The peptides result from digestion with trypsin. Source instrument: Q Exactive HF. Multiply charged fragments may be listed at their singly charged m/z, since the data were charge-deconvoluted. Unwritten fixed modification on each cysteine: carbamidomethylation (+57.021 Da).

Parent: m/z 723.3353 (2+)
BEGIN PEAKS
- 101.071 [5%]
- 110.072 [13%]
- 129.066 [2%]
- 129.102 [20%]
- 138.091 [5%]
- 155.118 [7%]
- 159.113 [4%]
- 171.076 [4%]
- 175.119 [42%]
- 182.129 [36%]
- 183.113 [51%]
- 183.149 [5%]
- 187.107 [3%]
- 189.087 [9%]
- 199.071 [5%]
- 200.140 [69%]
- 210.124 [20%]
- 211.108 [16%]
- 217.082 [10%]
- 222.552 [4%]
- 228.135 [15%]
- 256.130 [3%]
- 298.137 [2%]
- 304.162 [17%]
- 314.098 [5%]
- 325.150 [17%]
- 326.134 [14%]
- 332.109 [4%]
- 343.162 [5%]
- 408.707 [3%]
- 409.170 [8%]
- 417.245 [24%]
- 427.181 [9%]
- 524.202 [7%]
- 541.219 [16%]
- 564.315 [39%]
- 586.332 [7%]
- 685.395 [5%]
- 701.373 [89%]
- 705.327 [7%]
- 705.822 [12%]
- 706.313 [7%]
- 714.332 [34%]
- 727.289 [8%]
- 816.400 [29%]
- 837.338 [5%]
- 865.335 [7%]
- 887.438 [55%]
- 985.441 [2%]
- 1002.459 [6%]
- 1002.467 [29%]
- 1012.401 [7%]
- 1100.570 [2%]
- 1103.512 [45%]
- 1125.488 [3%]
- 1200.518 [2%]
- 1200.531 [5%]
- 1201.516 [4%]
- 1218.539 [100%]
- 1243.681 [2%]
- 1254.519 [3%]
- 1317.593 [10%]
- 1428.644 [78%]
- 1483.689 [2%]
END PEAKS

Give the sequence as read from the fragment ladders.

The neutral mass calculated from the precursor m/z 723.3353 and charge 2+ is 1444.656 Da.

We read the y series from the C-terminus, starting from water plus a proton (19.018):
y1 175.119: +156.101 = R
y2 304.162: +129.043 = E
y3 417.245: +113.083 = L/I
y4 564.315: +147.070 = F
y5 701.373: +137.058 = H
y6 816.400: +115.027 = D
y7 887.438: +71.038 = A
y8 1002.467: +115.029 = D
y9 1103.512: +101.045 = T
y10 1218.539: +115.027 = D
The whole peptide (MH+) lies 227.12 above the last y ion, matching a gap consistent with A + R, or L/I + N, or Q + V

The b ladder begins at 1.007 (a proton) and is read from the N-terminus:
b2 228.135: +227.128 = a gap consistent with A + R, or L/I + N, or Q + V
b3 343.162: +115.027 = D

From these steps alone: [227.128]DTDADHFLER. L is written for L/I.

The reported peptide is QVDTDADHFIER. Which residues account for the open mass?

The gap of 227.128 is QV, calculated 227.127.
The whole peptide comes to 1444.658 Da, against 1444.656 measured.

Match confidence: high, 99%
Explained peaks:
  175.119 y(1)
  304.162 y(2)
  417.245 y(3)
  564.315 y(4)
  701.373 y(5)
  816.400 y(6)
  408.707 y(6) 2+
  887.438 y(7)
  1002.467 y(8)
  1103.512 y(9)
  1218.539 y(10)
  228.135 b(2)
  343.162 b(3)
  985.441 y(8)-NH3
  1200.531 y(10)-H2O
  1201.516 y(10)-NH3
  210.124 b(2)-H2O
  211.108 b(2)-NH3
  325.150 b(3)-H2O
  326.134 b(3)-NH3
  427.181 b(4)-NH3
  727.289 b(7)-H2O
  865.335 b(8)-NH3
  1012.401 b(9)-NH3
  1125.488 b(10)-NH3
  1254.519 b(11)-NH3
  101.071 a(1)
  200.140 a(2)
  714.332 p-H2O 2+
  189.087 internal DT-CO
  199.071 internal DT-H2O
  217.082 internal DT
  314.098 internal DTD-H2O
  332.109 internal DTD
  110.072 Imm-H